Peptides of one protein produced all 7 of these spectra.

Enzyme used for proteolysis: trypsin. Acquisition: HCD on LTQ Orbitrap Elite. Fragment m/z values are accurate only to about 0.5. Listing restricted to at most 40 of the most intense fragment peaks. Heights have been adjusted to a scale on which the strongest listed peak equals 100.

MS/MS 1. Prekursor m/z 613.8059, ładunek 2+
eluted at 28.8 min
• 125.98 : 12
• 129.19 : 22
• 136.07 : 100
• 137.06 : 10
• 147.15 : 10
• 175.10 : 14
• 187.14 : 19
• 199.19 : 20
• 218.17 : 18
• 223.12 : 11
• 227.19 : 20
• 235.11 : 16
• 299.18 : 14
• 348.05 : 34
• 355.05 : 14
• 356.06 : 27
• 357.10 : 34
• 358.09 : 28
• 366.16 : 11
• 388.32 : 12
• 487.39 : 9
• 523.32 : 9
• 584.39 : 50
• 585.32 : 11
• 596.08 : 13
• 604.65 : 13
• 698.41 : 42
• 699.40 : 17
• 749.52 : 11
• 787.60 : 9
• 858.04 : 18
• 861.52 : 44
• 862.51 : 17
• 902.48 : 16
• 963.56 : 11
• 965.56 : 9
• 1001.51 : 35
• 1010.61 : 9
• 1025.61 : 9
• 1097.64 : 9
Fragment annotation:
| m/z | ion |
|---|---|
| 147.15 | y1 |
| 218.17 | y2 |
| 388.32 | y4 |
| 487.39 | y5 |
| 584.39 | y6 |
| 698.41 | y7 |
| 861.52 | y8 |
| 366.16 | b3 |
| 129.19 | y1-H2O |
| 348.05 | b3-H2O |
| 175.10 | a2 |
| 604.65 | precursor-H2O(2+) |
| 136.07 | imm(Y) |
| 585.32 | y6 M+1 |
| 699.40 | y7 M+1 |
| 862.51 | y8 M+1 |
Possible identities:
* DSYYNPVGIAK, probability 99%

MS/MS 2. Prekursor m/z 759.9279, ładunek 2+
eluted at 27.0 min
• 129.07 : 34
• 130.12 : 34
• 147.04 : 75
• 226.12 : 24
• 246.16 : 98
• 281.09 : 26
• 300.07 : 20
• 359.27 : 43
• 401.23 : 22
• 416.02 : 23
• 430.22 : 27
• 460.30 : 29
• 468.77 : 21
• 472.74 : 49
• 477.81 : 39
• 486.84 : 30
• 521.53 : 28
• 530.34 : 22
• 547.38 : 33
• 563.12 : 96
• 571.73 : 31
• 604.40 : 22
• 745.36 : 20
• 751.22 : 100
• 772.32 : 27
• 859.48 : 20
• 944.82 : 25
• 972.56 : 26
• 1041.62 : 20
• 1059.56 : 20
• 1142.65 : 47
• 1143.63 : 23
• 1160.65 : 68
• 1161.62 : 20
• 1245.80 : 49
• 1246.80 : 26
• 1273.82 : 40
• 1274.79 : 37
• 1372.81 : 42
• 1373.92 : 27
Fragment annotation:
| m/z | ion |
|---|---|
| 147.04 | y1 |
| 246.16 | y2 |
| 359.27 | y3 |
| 460.30 | y4 |
| 547.38 | y5 |
| 772.32 | b7 |
| 859.48 | b8 |
| 972.56 | b9 |
| 486.84 | b9(2+) |
| 1059.56 | b10 |
| 1160.65 | b11 |
| 1273.82 | b12 |
| 1372.81 | b13 |
| 129.07 | y1-H2O |
| 1041.62 | b10-H2O |
| 1142.65 | b11-H2O |
| 530.34 | y5-NH3 or b10(2+) |
| 751.22 | precursor-H2O(2+) |
| 1161.62 | b11 M+1 |
| 1274.79 | b12 M+1 |
| 1373.92 | b13 M+1 |
Possible identities:
* VSRNSVESISTIVK, probability 99%

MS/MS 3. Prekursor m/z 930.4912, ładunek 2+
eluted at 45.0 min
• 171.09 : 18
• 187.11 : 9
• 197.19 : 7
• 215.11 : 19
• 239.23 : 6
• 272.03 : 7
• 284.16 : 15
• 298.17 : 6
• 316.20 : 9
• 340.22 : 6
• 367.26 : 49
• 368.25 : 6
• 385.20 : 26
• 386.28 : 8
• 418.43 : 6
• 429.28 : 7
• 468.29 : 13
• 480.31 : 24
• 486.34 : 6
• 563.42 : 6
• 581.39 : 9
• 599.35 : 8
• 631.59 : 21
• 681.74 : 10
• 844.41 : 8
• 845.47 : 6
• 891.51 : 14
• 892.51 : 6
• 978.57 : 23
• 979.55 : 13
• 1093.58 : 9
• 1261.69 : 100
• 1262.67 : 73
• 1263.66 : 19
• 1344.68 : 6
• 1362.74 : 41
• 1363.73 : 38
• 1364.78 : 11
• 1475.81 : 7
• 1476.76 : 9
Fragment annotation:
| m/z | ion |
|---|---|
| 418.43 | y4 |
| 891.51 | y8 |
| 978.57 | y9 |
| 1093.58 | y10 |
| 1261.69 | y12 |
| 631.59 | y12(2+) |
| 1362.74 | y13 |
| 681.74 | y13(2+) |
| 1475.81 | y14 |
| 171.09 | b2 |
| 284.16 | b3 |
| 385.20 | b4 |
| 599.35 | b6 |
| 1344.68 | y13-H2O |
| 367.26 | b4-H2O |
| 480.31 | b5-H2O |
| 581.39 | b6-H2O |
| 386.28 | b4 M+1 |
| 892.51 | y8 M+1 |
| 979.55 | y9 M+1 |
| 1262.67 | y12 M+1 |
| 1363.73 | y13 M+1 |
Possible identities:
* AVLTITPADSPNFDSIAK, probability 99%

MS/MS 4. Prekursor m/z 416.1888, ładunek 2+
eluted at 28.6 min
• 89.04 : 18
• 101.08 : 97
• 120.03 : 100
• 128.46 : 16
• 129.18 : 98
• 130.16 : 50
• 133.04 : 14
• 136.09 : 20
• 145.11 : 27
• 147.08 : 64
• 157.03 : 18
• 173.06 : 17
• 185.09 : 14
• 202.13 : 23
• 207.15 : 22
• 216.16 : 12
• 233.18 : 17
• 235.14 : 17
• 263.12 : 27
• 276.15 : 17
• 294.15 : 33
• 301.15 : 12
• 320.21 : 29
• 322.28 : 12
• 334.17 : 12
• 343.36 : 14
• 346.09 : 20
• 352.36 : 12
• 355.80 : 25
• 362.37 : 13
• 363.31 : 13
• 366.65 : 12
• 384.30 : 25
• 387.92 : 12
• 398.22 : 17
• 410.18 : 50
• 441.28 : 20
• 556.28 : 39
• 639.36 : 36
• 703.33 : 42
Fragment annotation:
| m/z | ion |
|---|---|
| 147.08 | y1 |
| 294.15 | y2 |
| 441.28 | y3 |
| 556.28 | y4 |
| 703.33 | y5 |
| 352.36 | y5(2+) |
| 387.92 | y6(2+) |
| 129.18 | b2 |
| 276.15 | b3 |
| 101.08 | a2 |
| 120.03 | imm(F) |
Possible identities:
* GAM[+15.9949]DFFK, probability 99%

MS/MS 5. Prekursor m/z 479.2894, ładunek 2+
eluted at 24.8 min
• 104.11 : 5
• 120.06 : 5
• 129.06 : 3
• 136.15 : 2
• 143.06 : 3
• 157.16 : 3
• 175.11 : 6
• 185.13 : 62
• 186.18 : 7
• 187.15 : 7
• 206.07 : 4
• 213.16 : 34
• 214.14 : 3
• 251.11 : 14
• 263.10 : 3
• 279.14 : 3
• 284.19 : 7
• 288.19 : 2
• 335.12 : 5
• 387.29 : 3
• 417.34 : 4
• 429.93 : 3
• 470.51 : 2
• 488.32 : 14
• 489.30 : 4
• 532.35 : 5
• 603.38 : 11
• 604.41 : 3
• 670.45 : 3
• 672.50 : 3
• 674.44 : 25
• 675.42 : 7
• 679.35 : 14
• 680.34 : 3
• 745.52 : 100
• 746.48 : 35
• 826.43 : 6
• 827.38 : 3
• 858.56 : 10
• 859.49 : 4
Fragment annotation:
| m/z | ion |
|---|---|
| 175.11 | y1 |
| 288.19 | y2 |
| 387.29 | y3 |
| 488.32 | y4 |
| 603.38 | y5 |
| 674.44 | y6 |
| 745.52 | y7 |
| 858.56 | y8 |
| 429.93 | y8(2+) |
| 213.16 | b2 |
| 284.19 | b3 |
| 670.45 | b7 |
| 157.16 | y1-H2O |
| 185.13 | a2 |
| 489.30 | y4 M+1 |
| 604.41 | y5 M+1 |
| 675.42 | y6 M+1 |
| 746.48 | y7 M+1 |
| 859.49 | y8 M+1 |
Possible identities:
* VLAADTVLR, probability 99%

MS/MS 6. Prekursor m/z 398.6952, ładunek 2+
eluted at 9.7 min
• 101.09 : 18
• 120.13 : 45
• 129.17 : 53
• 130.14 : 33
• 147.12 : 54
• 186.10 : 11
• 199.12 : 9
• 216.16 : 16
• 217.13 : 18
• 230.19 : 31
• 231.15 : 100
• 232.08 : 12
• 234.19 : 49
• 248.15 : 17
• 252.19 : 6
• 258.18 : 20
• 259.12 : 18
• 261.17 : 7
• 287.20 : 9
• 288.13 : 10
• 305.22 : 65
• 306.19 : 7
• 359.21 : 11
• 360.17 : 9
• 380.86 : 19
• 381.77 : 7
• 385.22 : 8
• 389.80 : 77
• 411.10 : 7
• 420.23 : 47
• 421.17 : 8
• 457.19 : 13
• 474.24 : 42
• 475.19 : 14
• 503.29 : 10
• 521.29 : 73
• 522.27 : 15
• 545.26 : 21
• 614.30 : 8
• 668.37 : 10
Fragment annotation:
| m/z | ion |
|---|---|
| 147.12 | y1 |
| 234.19 | y2 |
| 305.22 | y3 |
| 420.23 | y4 |
| 521.29 | y5 |
| 261.17 | y5(2+) |
| 668.37 | y6 |
| 129.17 | y1-H2O |
| 216.16 | y2-H2O |
| 217.13 | y2-NH3 |
| 287.20 | y3-H2O |
| 288.13 | y3-NH3 |
| 503.29 | y5-H2O |
| 252.19 | y5-H2O(2+) |
| 258.18 | b2-H2O |
| 359.21 | b3-H2O |
| 474.24 | b4-H2O |
| 545.26 | b5-H2O |
| 101.09 | a1 |
| 248.15 | a2 |
| 389.80 | precursor-H2O(2+) |
| 120.13 | imm(F) |
| 421.17 | y4 M+1 |
| 522.27 | y5 M+1 |
Possible identities:
* QFTDASK, probability 99%

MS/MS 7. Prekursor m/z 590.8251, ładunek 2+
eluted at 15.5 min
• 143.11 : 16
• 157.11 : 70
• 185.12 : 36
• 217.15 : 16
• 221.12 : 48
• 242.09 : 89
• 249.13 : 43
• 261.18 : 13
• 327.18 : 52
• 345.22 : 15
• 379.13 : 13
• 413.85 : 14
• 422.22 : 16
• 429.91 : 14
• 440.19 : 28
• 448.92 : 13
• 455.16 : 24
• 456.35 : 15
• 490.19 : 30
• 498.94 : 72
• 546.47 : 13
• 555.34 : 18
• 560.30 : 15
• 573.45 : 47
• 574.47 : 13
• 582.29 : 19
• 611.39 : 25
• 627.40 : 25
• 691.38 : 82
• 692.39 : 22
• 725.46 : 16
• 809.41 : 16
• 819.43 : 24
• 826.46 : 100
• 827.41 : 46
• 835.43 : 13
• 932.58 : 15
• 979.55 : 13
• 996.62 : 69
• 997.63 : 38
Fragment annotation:
| m/z | ion |
|---|---|
| 261.18 | y2 |
| 455.16 | y4 |
| 611.39 | y6 |
| 725.46 | y7 |
| 826.46 | y8 |
| 413.85 | y8(2+) |
| 996.62 | y10 |
| 498.94 | y10(2+) |
| 555.34 | y11(2+) |
| 185.12 | b2 |
| 242.09 | b3 |
| 456.35 | b5 |
| 627.40 | b7 |
| 809.41 | y8-NH3 |
| 979.55 | y10-NH3 |
| 546.47 | y11-H2O(2+) |
| 157.11 | a2 |
| 827.41 | y8 M+1 |
| 997.63 | y10 M+1 |
Possible identities:
* ALGITNGVGHNK, probability 99%

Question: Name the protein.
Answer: cellulase (Ccel_0428, B8I5Z4, Ruminiclostridium cellulolyticum).

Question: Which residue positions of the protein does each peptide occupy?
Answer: GAMDFFK (159-165), AVLTITPADSPNFDSIAK (511-528), VLAADTVLR (719-727), DSYYNPVGIAK (816-826), ALGITNGVGHNK (827-838), QFTDASK (875-881), VSRNSVESISTIVK (882-895).

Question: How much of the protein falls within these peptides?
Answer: Sequence coverage is 8% (78 of 930 residues).